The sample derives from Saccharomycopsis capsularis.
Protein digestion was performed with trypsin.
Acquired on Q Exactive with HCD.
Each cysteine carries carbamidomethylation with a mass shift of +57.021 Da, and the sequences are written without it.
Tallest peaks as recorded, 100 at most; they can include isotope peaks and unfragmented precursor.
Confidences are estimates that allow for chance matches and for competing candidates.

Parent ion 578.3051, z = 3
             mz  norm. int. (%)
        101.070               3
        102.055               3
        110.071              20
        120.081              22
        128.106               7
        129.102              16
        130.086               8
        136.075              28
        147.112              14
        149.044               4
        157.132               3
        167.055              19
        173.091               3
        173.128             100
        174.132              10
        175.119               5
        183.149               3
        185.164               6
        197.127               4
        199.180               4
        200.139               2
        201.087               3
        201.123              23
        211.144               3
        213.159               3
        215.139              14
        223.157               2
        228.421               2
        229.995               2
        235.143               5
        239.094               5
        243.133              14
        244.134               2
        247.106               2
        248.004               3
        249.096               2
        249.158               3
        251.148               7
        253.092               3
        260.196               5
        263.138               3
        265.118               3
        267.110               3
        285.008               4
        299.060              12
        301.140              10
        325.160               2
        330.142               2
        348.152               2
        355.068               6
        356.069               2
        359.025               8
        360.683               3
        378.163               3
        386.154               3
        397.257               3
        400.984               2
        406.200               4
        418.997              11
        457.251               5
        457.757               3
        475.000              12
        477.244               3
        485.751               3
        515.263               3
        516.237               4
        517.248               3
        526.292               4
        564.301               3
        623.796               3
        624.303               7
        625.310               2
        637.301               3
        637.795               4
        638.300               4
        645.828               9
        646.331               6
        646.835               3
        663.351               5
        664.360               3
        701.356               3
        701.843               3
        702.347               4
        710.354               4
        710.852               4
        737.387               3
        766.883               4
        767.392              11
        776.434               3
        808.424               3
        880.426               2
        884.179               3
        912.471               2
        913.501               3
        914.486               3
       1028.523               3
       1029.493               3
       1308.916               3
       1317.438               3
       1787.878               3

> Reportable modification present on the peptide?
No modification to report.

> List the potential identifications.
SILEYVDHLHEHIK
How sure: high, 99%

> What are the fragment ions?
y1 at 147.112, y2 at 260.196, y3 at 397.257, y4 at 526.292, y5 at 663.351, y6 at 776.434, y7 at 913.501, y7^2 at 457.251, y8 at 1028.523, y9^2 at 564.301, y10^2 at 645.828, y11^2 at 710.354, y12^2 at 766.883, b2 at 201.123, y1-H2O at 129.102, y1-NH3 at 130.086, y11-H2O^2 at 701.356, y11-NH3^2 at 701.843, a2 at 173.128, internal-LE-CO at 215.139, internal-HL-CO at 223.157, internal-YV-CO at 235.143, internal-LE at 243.133, internal-HE-H2O at 249.096, internal-HL at 251.148, internal-DH at 253.092, internal-YV at 263.138, internal-HE at 267.110, internal-YVD at 378.163, internal-HLHE at 517.248, immonium E at 102.055, immonium H at 110.071, immonium Y at 136.075, a2+i at 174.132, internal-LE+i at 244.134, y7^2+i at 457.757, y10^2+i at 646.331, y10^2+2i at 646.835, y5+i at 664.360, y11-NH3^2+i at 702.347, y11^2+i at 710.852